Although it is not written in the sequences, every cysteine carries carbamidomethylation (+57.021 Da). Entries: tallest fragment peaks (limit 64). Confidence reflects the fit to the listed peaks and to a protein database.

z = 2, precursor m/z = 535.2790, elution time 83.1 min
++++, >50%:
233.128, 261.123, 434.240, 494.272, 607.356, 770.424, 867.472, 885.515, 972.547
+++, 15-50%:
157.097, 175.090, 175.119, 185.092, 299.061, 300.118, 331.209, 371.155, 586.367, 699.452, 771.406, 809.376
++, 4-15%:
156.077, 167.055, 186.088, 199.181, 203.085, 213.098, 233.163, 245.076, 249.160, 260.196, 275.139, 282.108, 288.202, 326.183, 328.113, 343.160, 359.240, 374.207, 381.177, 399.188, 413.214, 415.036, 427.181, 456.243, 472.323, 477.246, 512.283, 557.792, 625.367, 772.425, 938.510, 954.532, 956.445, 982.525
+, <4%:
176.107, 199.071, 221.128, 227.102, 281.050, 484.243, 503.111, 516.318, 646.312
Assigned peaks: [(175.090, "a2"), (175.119, "y1"), (203.085, "b2"), (331.209, "y3"), (374.207, "int. PYI"), (434.240, "y7^2"), (477.246, "y4-NH3"), (494.272, "y4"), (607.356, "y5"), (770.424, "y6"), (867.472, "y7"), (938.510, "y8")]
Peptide candidates:
- MAPYIYGVR (confidence 99%)
Modified residues: none
Theoretical neutral mass: 1068.5426 Da
Precursor error: +0.8 ppm
Explained intensity: 38%
Precursor neutral mass: 1068.543 Da

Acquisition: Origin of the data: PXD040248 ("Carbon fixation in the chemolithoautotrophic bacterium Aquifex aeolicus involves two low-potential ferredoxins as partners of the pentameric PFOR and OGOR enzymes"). The biological material was derived from Aquifex aeolicus. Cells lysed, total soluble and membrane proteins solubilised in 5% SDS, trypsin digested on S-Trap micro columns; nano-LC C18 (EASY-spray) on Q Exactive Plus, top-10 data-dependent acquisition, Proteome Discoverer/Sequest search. Sample details: strain: VF5; material: cells; medium: SME mineral medium with thiosulfate under H2/CO2; time: late exponential phase; extract: total protein extract (5% SDS), S-Trap digestion. The protease here was trypsin. Fragmented using HCD.